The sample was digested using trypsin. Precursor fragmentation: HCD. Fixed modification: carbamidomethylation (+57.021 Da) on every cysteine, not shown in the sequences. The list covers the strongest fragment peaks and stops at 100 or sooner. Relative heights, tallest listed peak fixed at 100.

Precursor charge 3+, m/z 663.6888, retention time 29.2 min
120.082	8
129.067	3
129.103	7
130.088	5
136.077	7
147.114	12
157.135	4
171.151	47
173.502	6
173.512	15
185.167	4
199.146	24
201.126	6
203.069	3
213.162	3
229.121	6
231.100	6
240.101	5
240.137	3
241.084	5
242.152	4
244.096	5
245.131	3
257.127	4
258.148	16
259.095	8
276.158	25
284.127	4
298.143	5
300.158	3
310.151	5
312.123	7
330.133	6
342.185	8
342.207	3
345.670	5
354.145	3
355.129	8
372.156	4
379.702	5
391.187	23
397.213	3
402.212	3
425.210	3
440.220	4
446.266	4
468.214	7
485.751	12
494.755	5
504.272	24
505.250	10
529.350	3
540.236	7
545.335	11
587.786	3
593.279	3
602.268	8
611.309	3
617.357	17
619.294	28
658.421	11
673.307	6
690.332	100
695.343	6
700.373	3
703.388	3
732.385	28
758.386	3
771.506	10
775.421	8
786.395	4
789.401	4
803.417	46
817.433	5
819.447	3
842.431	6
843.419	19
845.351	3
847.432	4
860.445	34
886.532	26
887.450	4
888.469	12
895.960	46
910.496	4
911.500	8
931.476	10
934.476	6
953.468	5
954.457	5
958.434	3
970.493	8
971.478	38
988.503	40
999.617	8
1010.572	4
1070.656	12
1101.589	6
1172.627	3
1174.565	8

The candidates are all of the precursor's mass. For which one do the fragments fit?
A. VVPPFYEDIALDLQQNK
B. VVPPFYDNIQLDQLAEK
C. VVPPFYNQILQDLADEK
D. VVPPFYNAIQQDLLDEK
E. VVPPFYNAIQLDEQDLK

Option D.

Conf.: very high, 99%
Peaks accounted for:
| m/z | ion |
|---|---|
| 147.114 | y1 |
| 276.158 | y2 |
| 391.187 | y3 |
| 504.272 | y4 |
| 617.357 | y5 |
| 732.385 | y6 |
| 860.445 | y7 |
| 988.503 | y8 |
| 494.755 | y8^2 |
| 1101.589 | y9 |
| 1172.627 | y10 |
| 847.432 | y14^2 |
| 895.960 | y15^2 |
| 199.146 | b2 |
| 703.388 | b6 |
| 817.433 | b7 |
| 888.469 | b8 |
| 129.103 | y1-18 |
| 130.088 | y1-17 |
| 258.148 | y2-18 |
| 842.431 | y7-18 |
| 843.419 | y7-17 |
| 970.493 | y8-18 |
| 971.478 | y8-17 |
| 485.751 | y8-18^2 |
| 887.450 | y15-17^2 |
| 171.151 | a2 |
| 201.126 | DL-28 internal |
| 229.121 | DL internal |
| 242.152 | IQ internal |
| 244.096 | QD internal |
| 245.131 | PF internal |
| 257.127 | QQ internal |
| 342.185 | PPF internal |
| 342.207 | DLL internal |
| 372.156 | QQD internal |
| 505.250 | PPFY internal |
| 593.279 | PFYNA internal |
| 619.294 | PPFYN internal |
| 690.332 | PPFYNA internal |
| 120.082 | imm. F |
| 136.077 | imm. Y |